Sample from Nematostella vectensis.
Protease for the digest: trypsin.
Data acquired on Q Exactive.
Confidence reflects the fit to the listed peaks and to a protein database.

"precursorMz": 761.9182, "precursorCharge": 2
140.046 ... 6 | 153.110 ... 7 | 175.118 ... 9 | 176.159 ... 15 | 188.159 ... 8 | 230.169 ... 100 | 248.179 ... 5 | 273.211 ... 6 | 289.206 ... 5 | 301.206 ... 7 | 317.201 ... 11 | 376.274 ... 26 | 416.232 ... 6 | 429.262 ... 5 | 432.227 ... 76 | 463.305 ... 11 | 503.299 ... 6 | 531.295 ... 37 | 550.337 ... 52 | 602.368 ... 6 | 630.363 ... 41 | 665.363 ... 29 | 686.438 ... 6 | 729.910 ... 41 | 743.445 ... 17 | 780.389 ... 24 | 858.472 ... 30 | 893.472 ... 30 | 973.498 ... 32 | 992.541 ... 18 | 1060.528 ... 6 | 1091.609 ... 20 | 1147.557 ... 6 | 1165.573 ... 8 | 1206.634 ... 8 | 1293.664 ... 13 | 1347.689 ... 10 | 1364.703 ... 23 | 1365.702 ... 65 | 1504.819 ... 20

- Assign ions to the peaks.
  y1 (376.274); y2 (463.305); y3 (550.337); y4 (665.363); y5 (780.389); y6 (893.472); y7 (992.541); y8 (1091.609); y9 (1206.634); b1 (317.201); b2 (432.227); b3 (531.295); b4 (630.363); b5 (743.445); b6 (858.472); b7 (973.498); b8 (1060.528); b9 (1147.557); a1 (289.206); a3 (503.299); a4 (602.368); tag ion (230.169)

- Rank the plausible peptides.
  [+229.1629]-SDVVIDDSSK[+229.1629]
Reliability: near certain

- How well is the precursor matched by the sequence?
  Calculated m/z: 761.9219; error: -4.8 ppm.

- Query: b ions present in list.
  b1, b2, b3, b4, b5, b6, b7, b8 and b9.

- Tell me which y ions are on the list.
  y1, y2, y3, y4, y5, y6, y7, y8 and y9.